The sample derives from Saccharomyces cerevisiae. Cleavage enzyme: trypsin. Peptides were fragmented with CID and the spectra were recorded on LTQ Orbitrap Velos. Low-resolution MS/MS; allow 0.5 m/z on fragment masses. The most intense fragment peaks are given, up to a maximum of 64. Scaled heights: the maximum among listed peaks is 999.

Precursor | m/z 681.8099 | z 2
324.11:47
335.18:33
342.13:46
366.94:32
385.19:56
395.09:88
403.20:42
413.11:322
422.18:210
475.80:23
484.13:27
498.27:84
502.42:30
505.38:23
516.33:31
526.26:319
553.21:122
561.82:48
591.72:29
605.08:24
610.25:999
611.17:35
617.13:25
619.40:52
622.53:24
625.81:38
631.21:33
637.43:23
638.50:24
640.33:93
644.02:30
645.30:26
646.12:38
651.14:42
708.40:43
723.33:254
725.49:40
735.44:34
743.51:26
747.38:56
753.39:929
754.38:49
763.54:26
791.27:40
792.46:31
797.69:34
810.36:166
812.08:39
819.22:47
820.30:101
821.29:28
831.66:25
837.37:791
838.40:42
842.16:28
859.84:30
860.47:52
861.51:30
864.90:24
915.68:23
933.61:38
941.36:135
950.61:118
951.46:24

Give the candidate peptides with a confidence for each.
* [-17.0265]-QETAINIGMSC[+57.0215]R (secure, 99%)

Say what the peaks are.
324.11 [b3-H2O], 335.18 [y2], 342.13 [b3], 385.19 [a4], 395.09 [b4-H2O], 413.11 [b4], 422.18 [y3], 498.27 [a5], 526.26 [b5], 553.21 [y4], 610.25 [y5], 611.17 [y5 isotope], 640.33 [b6], 723.33 [y6], 735.44 [b7-H2O], 753.39 [b7], 754.38 [b7 isotope], 810.36 [b8], 820.30 [y7-NH3], 821.29 [y7-NH3 isotope], 837.37 [y7], 838.40 [y7 isotope], 941.36 [b9], 950.61 [y8], 951.46 [y8 isotope]

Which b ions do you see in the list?
b3, b4, b5, b6, b7, b8 and b9.

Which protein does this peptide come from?
Phospholipid-transporting ATPase DRS2 (DRS2, P39524), residues 839 to 850.

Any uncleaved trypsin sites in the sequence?
No missed sites.

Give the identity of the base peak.
The peak at m/z 610.25 comes from y5, that is, the last 5 residues (GMSCR), charge 1+.